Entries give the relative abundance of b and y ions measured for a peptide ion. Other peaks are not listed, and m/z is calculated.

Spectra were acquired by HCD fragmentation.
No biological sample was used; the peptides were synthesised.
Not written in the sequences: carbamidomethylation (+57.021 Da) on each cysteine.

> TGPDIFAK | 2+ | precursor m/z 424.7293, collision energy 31
147.113/0.12 y1
159.076/0.20 b2
218.150/0.08 y2
345.695/1.00 y6^2+
365.218/0.16 y3
371.156/0.02 b4
374.205/0.14 y7^2+
478.302/0.17 y4
484.240/0.01 b5
593.329/0.32 y5
690.382/0.33 y6
747.404/0.24 y7

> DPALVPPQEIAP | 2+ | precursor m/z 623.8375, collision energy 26
116.071/1.00 y1
187.108/0.38 y2
213.087/0.15 b2
284.124/0.19 b3
397.208/0.35 b4
496.277/0.59 b5
751.398/0.31 y7
947.483/0.33 b9

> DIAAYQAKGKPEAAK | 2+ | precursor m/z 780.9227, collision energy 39
147.113/0.33 y1
218.150/0.14 y2
229.118/0.93 b2
289.187/0.23 y3
300.155/1.00 b3
371.193/0.35 b4
515.282/0.70 y5
534.256/0.07 b5
595.830/0.04 y11^2+
643.377/0.09 y6
662.314/0.03 b6
666.867/0.03 y13^2+
700.399/0.25 y7
828.494/0.17 y8
899.531/0.18 y9
1027.589/0.07 y10
1190.653/0.07 y11
1261.690/0.05 y12
1332.727/0.04 y13